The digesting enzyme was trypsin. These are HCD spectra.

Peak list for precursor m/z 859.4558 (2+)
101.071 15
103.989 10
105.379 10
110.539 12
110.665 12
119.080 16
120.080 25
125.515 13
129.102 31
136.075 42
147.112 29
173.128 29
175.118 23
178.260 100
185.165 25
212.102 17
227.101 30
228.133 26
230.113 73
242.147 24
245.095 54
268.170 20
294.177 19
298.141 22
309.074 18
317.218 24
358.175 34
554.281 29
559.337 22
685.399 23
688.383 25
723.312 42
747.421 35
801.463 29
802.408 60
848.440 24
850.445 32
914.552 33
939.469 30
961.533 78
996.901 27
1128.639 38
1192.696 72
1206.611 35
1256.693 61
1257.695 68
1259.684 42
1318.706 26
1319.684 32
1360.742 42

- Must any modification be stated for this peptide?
  No reportable modification.

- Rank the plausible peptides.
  {"TQQTMDVILEELGLK": 0.99}

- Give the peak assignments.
  101.071 [immonium Q] | 129.102 [y1-H2O] | 147.112 [y1] | 212.102 [b2-H2O] | 230.113 [b2] | 317.218 [y3] | 358.175 [b3] | 559.337 [y5] | 688.383 [y6] | 801.463 [y7] | 850.445 [parent-H2O²⁺] | 914.552 [y8] | 1128.639 [y10] | 1259.684 [y11] | 1360.742 [y12]
Likely also present: KGDTVAIYLPM[Oxidation]IPEAVIAM[Oxidation]LAVAR, charge 3, m/z 858.81; its peaks: 175.118 [y1] | 848.440 [b8] | 961.533 [b9] | 1256.693 [y12] | 1318.706 [b12]